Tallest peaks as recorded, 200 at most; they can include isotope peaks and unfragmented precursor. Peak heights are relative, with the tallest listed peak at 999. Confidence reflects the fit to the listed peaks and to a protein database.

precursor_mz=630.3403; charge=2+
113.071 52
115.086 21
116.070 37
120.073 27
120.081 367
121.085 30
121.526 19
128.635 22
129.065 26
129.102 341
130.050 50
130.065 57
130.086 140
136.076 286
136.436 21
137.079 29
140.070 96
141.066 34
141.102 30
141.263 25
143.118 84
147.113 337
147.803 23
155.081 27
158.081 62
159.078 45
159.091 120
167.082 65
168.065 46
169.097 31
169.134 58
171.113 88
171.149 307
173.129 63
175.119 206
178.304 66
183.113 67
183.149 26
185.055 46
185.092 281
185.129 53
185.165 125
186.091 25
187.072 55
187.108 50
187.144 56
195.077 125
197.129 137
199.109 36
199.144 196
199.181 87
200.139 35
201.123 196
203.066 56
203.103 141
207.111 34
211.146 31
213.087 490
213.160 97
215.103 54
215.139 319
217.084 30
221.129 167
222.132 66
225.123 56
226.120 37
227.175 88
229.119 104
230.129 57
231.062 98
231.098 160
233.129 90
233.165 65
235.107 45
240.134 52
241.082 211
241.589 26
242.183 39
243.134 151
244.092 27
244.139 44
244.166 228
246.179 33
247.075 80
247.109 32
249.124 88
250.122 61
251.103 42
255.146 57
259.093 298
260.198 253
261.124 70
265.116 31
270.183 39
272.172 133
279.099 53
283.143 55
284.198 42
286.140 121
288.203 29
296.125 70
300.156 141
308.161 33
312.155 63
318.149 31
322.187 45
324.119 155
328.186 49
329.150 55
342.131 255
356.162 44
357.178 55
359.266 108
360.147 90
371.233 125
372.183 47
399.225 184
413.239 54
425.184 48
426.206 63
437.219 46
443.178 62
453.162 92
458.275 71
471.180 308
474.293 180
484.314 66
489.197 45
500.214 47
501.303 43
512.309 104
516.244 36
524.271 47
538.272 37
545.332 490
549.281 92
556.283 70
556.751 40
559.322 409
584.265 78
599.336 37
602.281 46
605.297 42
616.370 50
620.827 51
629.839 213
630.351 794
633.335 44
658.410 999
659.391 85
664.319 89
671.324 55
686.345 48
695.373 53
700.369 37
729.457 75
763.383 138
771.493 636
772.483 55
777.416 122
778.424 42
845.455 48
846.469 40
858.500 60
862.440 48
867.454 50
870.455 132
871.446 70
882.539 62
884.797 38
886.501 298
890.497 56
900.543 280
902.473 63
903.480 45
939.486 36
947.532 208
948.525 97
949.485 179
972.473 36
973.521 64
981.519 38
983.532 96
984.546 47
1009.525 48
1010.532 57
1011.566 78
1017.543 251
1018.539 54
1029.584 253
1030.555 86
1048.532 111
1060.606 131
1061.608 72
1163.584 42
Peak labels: y1 (147.113), y2 (260.198), y3 (359.266), y4 (474.293), y5 (545.332), y6 (658.410), y7 (771.493), y8 (900.543), y9 (1029.584), b2 (231.098), y1-H2O (129.102), y1-NH3 (130.086), y8-H2O (882.539), y9-H2O (1011.566), b2-H2O (213.087), b3-H2O (342.131), a2 (203.103), int. ADV (286.140), int. IAD (300.156), int. DVL (328.186), int. IADV (399.225), int. IIAD (413.239)
Plausible peptides:
1. ETEEIIADVLK | 0.50
2. ETEEILADVLK | 0.50
The sequence fits with Ile and with Leu.

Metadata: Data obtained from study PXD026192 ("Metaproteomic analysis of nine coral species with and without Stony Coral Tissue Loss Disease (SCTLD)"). The digest was prepared with trypsin. MS/MS acquired on Orbitrap Fusion Lumos.